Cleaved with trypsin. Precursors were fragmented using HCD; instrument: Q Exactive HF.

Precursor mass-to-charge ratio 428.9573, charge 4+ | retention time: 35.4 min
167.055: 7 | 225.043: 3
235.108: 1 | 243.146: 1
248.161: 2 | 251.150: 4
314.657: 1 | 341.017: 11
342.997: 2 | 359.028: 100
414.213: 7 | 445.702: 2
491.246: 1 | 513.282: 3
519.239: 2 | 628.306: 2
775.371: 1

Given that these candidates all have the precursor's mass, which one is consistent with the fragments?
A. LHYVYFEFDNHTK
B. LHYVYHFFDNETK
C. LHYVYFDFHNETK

Pick C, LHYVYFDFHNETK. b and y ions matched: 6 for A, 6 for B and 10 for C.

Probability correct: 0.99
Identified fragments: y(2) at 248.16, y(4) at 491.25, y(5) at 628.31, y(5)^2 at 314.66, y(6) at 775.37, y(7)^2 at 445.70, y(8)^2 at 519.24, b(2) at 251.15, b(3) at 414.21, b(4) at 513.28